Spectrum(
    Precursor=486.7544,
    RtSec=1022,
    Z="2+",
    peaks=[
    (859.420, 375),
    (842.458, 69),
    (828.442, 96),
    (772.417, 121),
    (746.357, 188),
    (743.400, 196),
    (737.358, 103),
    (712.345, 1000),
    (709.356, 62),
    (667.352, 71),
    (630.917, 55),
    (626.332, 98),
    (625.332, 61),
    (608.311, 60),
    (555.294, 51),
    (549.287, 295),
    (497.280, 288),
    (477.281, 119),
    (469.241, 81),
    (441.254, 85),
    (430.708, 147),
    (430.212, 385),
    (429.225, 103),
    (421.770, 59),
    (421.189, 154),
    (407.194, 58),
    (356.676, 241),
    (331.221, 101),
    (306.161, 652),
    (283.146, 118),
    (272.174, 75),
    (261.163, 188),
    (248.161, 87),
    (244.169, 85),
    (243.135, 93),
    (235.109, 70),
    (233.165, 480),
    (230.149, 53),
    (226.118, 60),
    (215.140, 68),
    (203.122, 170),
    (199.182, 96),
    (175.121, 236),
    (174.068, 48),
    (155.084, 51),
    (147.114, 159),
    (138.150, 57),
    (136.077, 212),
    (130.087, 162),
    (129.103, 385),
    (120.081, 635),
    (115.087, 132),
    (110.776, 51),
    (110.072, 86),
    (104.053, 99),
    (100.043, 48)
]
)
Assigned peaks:
mz,ion
712.35,y5
306.16,y2
120.08,imm F
233.17,a2
430.21,y6^2
859.42,y6
549.29,y4
356.68,y5^2
175.12,y1
136.08,imm Y
261.16,b2
421.19,y3
104.05,imm M
667.35,b5
407.19,int YKD
First choice: IFYKDMR - 0.99
Cleavages seen: 6 of 6
Specificity: one end was not made by the enzyme

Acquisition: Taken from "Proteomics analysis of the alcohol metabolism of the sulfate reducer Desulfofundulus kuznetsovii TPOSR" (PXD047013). Source species: Desulfofundulus sp. TPOSR. Sample details: strain: TPOSR (DSM 110707); genome: GCF_011393055.1; material: cells; treatment: lactate (20 mM) as electron donor; time: mid-exponential phase. Proteolysis: trypsin. Setup: Orbitrap Exploris 480, HCD.